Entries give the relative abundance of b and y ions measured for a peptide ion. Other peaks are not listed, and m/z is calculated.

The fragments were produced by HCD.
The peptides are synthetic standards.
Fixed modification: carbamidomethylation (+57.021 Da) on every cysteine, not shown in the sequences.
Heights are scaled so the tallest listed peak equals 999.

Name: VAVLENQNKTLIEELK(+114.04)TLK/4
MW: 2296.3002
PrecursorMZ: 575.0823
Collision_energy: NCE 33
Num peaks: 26
147.113 250 y1
171.113 999 b2
260.197 130 y2
270.181 180 b3
358.737 40 y5^2
361.245 320 y3
383.265 40 b4
544.322 50 y8^2
549.301 90 b10^2
603.382 639 y4
626.351 30 b6
639.021 60 y15^3
716.466 370 y5
772.456 110 y12^2
836.486 70 y13^2
845.509 529 y6
868.452 40 b8
893.507 280 y14^2
958.028 410 y15^2
974.552 789 y7
1014.570 290 y16^2
1087.636 330 y8
1097.595 90 b10
1200.720 100 y9
1210.679 70 b11
1301.767 110 y10

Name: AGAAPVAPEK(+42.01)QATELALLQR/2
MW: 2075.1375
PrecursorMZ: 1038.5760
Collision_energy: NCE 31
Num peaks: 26
129.066 10 b2
175.119 60 y1
200.103 190 b3
271.140 150 b4
303.178 70 y2
368.193 70 b5
416.262 100 y3
467.261 220 b6
529.346 70 y4
538.298 140 b7
600.383 110 y5
656.883 30 y11^2
713.467 90 y6
769.930 370 y13^2
805.449 210 y14^2
842.509 60 y7
903.510 200 y16^2
943.557 120 y8
1014.594 210 y9
1142.653 180 y10
1312.758 130 y11
1441.801 50 y12
1538.854 999 y13
1609.891 270 y14
1708.959 30 y15
1806.012 100 y16

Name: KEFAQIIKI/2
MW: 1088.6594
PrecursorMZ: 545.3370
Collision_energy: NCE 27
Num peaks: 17
132.102 99 y1
258.145 56 b2
260.197 788 y2
359.200 14 b6^2
373.281 113 y3
405.213 84 b3
476.250 28 b4
479.790 56 b8^2
486.365 56 y4
604.309 141 b5
614.424 28 y5
685.461 84 y6
717.393 535 b6
830.477 999 b7
832.529 310 y7
958.572 99 b8
961.572 380 y8

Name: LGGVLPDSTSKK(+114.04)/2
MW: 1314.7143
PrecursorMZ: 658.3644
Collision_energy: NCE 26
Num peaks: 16
228.134 50 b3
261.156 20 y1
327.203 340 b4
389.251 20 y2
438.725 70 y7^2
440.287 200 b5
476.283 20 y3
495.267 100 y8^2
573.312 20 y10^2
577.330 20 y4
601.822 30 y11^2
664.362 40 y5
779.389 30 y6
840.446 10 b9
876.442 999 y7
989.526 210 y8

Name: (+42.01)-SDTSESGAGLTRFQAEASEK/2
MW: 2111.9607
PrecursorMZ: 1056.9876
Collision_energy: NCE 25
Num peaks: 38
147.113 380 y1
276.155 180 y2
346.124 140 b3
363.187 490 y3
433.157 70 b4
434.225 609 y4
562.199 40 b5
563.267 210 y5
634.304 250 y6
649.231 50 b6
668.846 100 y12^2
704.365 50 y13^2
732.876 110 y14^2
762.363 70 y7
775.858 40 b15^2
776.392 400 y15^2
777.290 60 b8
834.311 90 b9
840.379 40 b16^2
840.913 80 y16^2
875.898 50 b17^2
884.429 100 y17^2
909.431 110 y8
919.414 70 b18^2
934.953 999 y18^2
992.466 40 y19^2
1065.532 80 y9
1166.580 150 y10
1204.544 120 b12
1336.686 100 y12
1351.612 60 b13
1407.723 40 y13
1464.744 50 y14
1479.671 100 b14
1550.708 60 b15
1551.776 120 y15
1679.751 100 b16
1750.788 80 b17